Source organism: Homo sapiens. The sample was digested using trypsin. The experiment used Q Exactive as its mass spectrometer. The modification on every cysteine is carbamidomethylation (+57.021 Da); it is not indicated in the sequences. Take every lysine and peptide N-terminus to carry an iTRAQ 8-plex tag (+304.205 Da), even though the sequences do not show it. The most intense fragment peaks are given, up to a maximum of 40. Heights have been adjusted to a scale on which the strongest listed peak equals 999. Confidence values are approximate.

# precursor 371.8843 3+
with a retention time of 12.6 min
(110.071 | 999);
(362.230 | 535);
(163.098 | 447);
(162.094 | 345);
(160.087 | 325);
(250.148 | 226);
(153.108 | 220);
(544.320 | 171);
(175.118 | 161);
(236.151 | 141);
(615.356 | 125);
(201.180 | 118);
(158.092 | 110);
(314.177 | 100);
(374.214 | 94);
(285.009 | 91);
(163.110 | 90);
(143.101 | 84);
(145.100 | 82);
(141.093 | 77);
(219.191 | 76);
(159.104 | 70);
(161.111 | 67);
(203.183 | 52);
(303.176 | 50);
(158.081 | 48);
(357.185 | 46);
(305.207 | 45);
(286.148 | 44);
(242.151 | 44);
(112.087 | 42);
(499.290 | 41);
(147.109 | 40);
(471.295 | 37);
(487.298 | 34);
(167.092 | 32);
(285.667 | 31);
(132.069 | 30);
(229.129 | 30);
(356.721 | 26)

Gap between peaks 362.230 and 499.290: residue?
Observed difference: 137.060. Matching residue: histidine (H). Residue mass: 137.059.

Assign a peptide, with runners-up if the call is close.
{"GHAGLAGAR": 0.99}

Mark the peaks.
110.071: Imm-H, 112.087: Imm-R-NH3, 158.092: y1-NH3, 175.118: y1, 229.129: y2-NH3, 242.151: int AGL, 250.148: b2²⁺, 285.667: b3²⁺, 286.148: y3-NH3, 303.176: y3, 314.177: b4²⁺, 357.185: y4-NH3, 362.230: b1, 374.214: y4, 471.295: a2, 487.298: y5, 499.290: b2, 544.320: y6, 615.356: y7

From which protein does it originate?
Collagen alpha-2(I) chain (COL1A2, P08123), residues 511 to 519.

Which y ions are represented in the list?
y1, y3, y4, y5, y6 and y7.

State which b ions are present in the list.
b1, b2, b3 and b4.